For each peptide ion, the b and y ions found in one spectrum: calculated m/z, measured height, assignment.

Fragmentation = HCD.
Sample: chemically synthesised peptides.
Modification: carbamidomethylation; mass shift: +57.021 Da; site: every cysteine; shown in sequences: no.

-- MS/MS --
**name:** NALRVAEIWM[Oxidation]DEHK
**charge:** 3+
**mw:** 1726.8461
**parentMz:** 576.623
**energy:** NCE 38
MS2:
147.113=14% y1
186.087=10% b2
207.111=2% y3^2
228.140=2% b4^2
284.172=27% y2
299.171=1% b3
313.193=2% b6^2
377.714=1% b7^2
413.214=11% y3
431.182=3% y6^2
455.272=7% b4
527.296=1% b9^2
528.241=17% y4
554.341=6% b5
625.378=13% b6
675.277=23% y5
754.421=100% b7
771.890=3% y12^2
807.409=2% y13^2
861.356=17% y6
867.505=22% b8
974.440=2% y7
1053.584=2% b9

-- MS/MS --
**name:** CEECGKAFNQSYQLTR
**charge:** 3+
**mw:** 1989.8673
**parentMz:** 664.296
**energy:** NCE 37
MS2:
175.119=31% y1
276.167=20% y2
290.081=58% b2
389.251=32% y3
419.123=28% b3
517.309=44% y4
548.713=1% b9^2
579.154=5% b4
636.175=5% b5
678.357=7% y11^2
680.373=60% y5
706.868=5% y12^2
764.270=2% b6
767.405=100% y6
786.883=5% y13^2
835.307=12% b7
851.404=6% y14^2
895.463=41% y7
982.376=6% b8
1009.506=46% y8
1096.419=2% b9
1156.575=47% y9
1227.612=48% y10
1412.728=5% y12

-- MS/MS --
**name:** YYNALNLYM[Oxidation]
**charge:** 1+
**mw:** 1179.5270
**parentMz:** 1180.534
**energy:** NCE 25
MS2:
166.053=9% y1
327.134=7% b2
329.117=65% y2
441.177=29% b3
442.201=17% y3
512.214=51% b4
556.244=62% y4
625.298=37% b5
669.328=22% y5
739.341=48% b6
740.365=12% y6
852.425=100% b7
854.408=11% y7
1015.488=25% b8

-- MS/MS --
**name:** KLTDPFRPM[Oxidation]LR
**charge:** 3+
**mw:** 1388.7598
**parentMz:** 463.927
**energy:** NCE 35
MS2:
175.119=11% y1
242.186=4% b2
288.203=1% y2
458.261=23% b4
466.760=100% y7^2
524.274=3% y8^2
532.291=5% y4
574.798=43% y9^2
631.340=36% y10^2

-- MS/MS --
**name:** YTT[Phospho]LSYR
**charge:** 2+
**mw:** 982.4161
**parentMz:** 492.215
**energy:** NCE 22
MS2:
175.119=13% y1
265.118=80% b2
338.182=15% y2
410.684=24% y6^2
425.214=100% y3
446.132=30% b3
538.298=52% y4
559.216=4% b4
646.248=3% b5
719.312=64% y5
820.360=39% y6

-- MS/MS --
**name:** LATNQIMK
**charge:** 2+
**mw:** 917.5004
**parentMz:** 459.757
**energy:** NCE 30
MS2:
147.113=29% y1
185.128=41% b2
278.153=17% y2
286.176=4% b3
367.697=1% y6^2
391.237=13% y3
519.296=9% y4
528.278=8% b5
633.339=20% y5
734.387=100% y6
805.424=62% y7